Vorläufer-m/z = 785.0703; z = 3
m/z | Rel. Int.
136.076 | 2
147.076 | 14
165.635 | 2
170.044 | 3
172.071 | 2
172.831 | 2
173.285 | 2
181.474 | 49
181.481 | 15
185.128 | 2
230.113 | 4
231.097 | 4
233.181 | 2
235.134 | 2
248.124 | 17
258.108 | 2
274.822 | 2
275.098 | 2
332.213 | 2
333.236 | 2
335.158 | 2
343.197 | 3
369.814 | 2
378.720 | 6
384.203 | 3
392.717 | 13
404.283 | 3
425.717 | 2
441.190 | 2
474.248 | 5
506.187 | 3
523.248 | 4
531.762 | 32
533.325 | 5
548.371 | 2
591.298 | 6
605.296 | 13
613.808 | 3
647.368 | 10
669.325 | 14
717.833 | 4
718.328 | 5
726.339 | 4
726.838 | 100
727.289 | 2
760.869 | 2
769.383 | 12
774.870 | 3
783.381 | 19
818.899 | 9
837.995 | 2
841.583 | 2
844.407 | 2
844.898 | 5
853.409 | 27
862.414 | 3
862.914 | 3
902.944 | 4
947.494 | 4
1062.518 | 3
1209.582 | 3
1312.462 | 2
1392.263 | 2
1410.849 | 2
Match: [+304.2071]-VENHYDFQDIASVVALTQ (99%)
Calculated monoisotopic mass: 2352.1922 Da
Intensity explained: 69%
Bonds covered: 14 of 17
Observed mass: 2352.189 Da
Peak identities:
147.08,y(1)
248.12,y(2)
404.28,b(1)
533.33,b(2)
647.37,b(3)
392.72,b(4)^2
947.49,b(5)
474.25,b(5)^2
1062.52,b(6)
531.76,b(6)^2
1209.58,b(7)
605.30,b(7)^2
669.33,b(8)^2
726.84,b(9)^2
783.38,b(10)^2
818.90,b(11)^2
862.41,b(12)^2
230.11,y(2)-18
231.10,y(2)-17
343.20,y(3)-18
384.20,b(4)-17^2
523.25,b(6)-17^2
717.83,b(9)-18^2
718.33,b(9)-17^2
774.87,b(10)-17^2
853.41,b(12)-18^2
902.94,b(13)-18^2
185.13,int. IA
506.19,int. DFQD
136.08,imm(Y)
862.91,b(12)^2+i

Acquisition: The study's record names Homo sapiens and Mus musculus. Recorded for this sample: run type: fraction series; material: hippocampus; tmt channels: wild type and Crbn knockout mice (4 each); fraction: 4. Enzyme: trypsin. Fragment spectra were generated by HCD and measured on Orbitrap Eclipse.